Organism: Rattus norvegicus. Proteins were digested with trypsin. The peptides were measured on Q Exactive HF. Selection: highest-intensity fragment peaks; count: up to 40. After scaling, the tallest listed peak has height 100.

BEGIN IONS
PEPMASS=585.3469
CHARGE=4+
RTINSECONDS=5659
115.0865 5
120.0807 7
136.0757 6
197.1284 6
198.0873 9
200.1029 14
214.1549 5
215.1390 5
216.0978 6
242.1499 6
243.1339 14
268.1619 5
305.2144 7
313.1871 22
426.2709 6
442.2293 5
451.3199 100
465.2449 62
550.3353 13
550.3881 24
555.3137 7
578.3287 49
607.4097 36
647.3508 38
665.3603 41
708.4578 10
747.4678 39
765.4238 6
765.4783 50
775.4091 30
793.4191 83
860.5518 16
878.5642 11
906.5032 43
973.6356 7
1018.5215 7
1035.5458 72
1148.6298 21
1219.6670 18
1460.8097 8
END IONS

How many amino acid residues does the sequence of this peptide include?
Length: 16 residues.

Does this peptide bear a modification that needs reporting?
Yes, the following: a TMTpro tag on the N-terminus, carbamidomethylation on C1 and a TMTpro tag on K16.

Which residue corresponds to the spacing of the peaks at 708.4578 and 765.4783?
That is a gap of 57.0205, so it matches glycine (G) (residue mass 57.0215).

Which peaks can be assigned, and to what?
y1 (451.3199), y2 (550.3881), y3 (607.4097), y4 (708.4578), y5 (765.4783), y6 (878.5642), b1 (465.2449), b2 (578.3287), b3 (665.3603), b4 (793.4191), b5 (906.5032), b6 (1035.5458), b7 (1148.6298), b8 (1219.6670), b10 (1460.8097), y5-H2O (747.4678), y6-H2O (860.5518), y7-H2O (973.6356), b3-H2O (647.3508), b4-H2O (775.4091), b6-NH3 (1018.5215), a2 (550.3353), a4 (765.4238), int. SQ-H2O (198.0873), int. AQ (200.1029), int. QL-CO (214.1549), int. LE-CO (215.1390), int. SQ (216.0978), int. QL (242.1499), int. LE (243.1339), int. LAQ (313.1871), int. LAQL (426.2709), int. ELAQ (442.2293), whole tag (305.2144)

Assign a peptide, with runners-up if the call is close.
{"[TMTpro]-C[Carbamidomethyl]ISQLELAQLIGTGVK[TMTpro]": "99%"}

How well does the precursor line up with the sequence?
The theoretical value, m/z 585.3470, yields a relative error of -0.1 ppm.

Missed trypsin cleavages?
None present.